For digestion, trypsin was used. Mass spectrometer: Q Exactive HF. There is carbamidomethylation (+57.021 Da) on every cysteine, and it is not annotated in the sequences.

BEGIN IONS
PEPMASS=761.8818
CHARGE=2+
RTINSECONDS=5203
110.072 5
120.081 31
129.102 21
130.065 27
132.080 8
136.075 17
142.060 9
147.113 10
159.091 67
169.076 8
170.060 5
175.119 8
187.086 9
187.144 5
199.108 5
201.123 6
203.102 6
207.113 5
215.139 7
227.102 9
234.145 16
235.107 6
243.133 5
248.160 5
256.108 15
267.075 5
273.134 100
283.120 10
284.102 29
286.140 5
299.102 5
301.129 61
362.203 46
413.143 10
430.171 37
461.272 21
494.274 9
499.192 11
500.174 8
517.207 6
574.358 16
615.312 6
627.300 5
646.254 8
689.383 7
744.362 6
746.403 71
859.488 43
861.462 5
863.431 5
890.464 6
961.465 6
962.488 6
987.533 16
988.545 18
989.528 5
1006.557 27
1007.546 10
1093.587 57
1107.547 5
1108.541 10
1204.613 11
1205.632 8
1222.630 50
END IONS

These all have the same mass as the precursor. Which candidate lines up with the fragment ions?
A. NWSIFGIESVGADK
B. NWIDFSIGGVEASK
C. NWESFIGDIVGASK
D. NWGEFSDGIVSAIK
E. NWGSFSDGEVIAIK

NWESFIGDIVGASK, listed as C. Tally of matched b and y ions: 3 for A, 4 for B, 14 for C, 3 for D and 3 for E.

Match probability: 99%
Fragment ions: immonium F 120.081, y1-H2O 129.102, y1 147.113, immonium W 159.091, internal SF-CO 207.113, y2 234.145, internal SF 235.107, a2 273.134, b2-H2O 283.120, b2-NH3 284.102, internal IGD 286.140, b2 301.129, y4 362.203, b3-NH3 413.143, b3 430.171, y5 461.272, b4-H2O 499.192, b4-NH3 500.174, b4 517.207, y6 574.358, y7 689.383, y8 746.403, y9 859.488, y10-H2O 988.545, y10-NH3 989.528, y10 1006.557, y11 1093.587, y12-H2O 1204.613, y12 1222.630